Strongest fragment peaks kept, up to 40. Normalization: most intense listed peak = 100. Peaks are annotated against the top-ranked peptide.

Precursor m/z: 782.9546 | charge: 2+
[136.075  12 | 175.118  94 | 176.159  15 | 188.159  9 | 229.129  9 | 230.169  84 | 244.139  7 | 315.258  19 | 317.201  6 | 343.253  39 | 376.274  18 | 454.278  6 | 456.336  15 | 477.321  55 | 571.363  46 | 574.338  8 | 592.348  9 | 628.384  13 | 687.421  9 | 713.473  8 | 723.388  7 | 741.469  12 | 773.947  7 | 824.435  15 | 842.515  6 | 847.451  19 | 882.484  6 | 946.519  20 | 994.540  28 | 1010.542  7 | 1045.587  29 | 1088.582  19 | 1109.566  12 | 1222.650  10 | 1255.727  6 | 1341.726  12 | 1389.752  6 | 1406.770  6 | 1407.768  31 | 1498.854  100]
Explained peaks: 376.274 [y1], 477.321 [y2], 592.348 [y3], 723.388 [y4], 824.435 [y5], 994.540 [y7], 1109.566 [y8], 1222.650 [y9], 343.253 [b1], 456.336 [b2], 571.363 [b3], 628.384 [b4], 741.469 [b5], 842.515 [b6], 1088.582 [b8], 574.338 [y3-H2O], 315.258 [a1], 713.473 [a5], 773.947 [precursor-H2O(2+)], 230.169 [cleaved tag]
Match: (tmt)-LIDGITMDTK(tmt) - secure, 99%
Mods: a TMT 6/10/11-plex tag on the N-terminus and a TMT 6/10/11-plex tag on K10
Monoisotopic mass: 1563.8948 Da
Explained intensity: 51%
Bond coverage: 9 of 9
Source protein: RNA helicase (NEMVEDRAFT_v1g95706, A7RWA7)
Protein positions: 581-590
Neutral mass: 1563.895 Da

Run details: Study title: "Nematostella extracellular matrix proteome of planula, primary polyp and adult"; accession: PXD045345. Sample origin: Nematostella vectensis. Sample details: material: decellularized mesoglea (extracellular matrix). The protease here was trypsin. MS/MS acquired on Q Exactive.